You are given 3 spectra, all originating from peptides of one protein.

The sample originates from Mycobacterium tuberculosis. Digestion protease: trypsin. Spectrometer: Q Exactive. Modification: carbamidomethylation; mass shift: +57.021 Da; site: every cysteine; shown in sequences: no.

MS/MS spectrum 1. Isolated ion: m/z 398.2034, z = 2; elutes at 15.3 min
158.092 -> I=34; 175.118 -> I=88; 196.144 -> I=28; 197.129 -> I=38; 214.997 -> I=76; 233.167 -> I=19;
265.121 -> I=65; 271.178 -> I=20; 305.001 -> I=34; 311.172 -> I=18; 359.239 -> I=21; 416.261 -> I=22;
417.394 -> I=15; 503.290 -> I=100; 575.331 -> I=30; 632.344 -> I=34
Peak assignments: 175.118: y1 +R, 359.239: y3 +AL, 416.261: y4 +G, 503.290: y5 +S, 158.092: y1-NH3, 271.178: y2-NH3, 265.121: a2
Best hit: YESGALR
Confidence in the match: 99%

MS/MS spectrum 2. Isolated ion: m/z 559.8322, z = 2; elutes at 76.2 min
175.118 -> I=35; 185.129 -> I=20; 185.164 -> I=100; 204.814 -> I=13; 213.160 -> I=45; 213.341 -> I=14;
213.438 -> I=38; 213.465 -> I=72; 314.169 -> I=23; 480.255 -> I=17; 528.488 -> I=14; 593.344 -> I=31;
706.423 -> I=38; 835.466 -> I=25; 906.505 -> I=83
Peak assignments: 175.118: y1 +R, 480.255: y4 +AAY, 593.344: y5 +L, 706.423: y6 +L, 835.466: y7 +E, 906.505: y8 +A, 213.160: b2 +VL, 185.164: a2, 185.129: LA internal, 314.169: LAE internal
Best hit: VLAELLAAYR
Confidence in the match: 99%

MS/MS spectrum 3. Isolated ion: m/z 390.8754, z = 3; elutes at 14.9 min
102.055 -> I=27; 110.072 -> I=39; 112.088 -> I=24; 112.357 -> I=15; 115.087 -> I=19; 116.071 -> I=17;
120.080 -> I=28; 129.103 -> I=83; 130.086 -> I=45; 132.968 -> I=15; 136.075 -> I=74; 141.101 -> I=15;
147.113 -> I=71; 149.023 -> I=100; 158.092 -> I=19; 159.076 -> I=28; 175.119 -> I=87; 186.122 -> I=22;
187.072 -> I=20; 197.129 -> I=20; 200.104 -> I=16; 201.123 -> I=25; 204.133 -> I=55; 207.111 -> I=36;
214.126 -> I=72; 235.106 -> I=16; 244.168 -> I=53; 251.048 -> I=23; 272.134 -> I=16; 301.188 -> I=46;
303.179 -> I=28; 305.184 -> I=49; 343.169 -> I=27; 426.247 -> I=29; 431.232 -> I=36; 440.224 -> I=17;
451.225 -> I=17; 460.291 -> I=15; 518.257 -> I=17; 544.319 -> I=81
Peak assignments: 147.113: y1 +K, 204.133: y2 +G, 305.184: y3 +T, 187.072: b2 +GE, 343.169: b3 +R, 440.224: b4 +P, 129.103: y1-H2O, 130.086: y1-NH3, 186.122: y2-H2O, 201.123: y4-NH3^2, 159.076: a2, 102.055: imm E, 112.088: imm R-NH3
Best hit: GERPPTDITGK
Confidence in the match: 99%

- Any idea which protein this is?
  Uncharacterized protein Rv2030c (Rv2030c, P9WLM1).

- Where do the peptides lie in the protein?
  VLAELLAAYR (27-36), GERPPTDITGK (129-139), YESGALR (361-367).

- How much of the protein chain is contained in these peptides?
  28/681 residues (4%).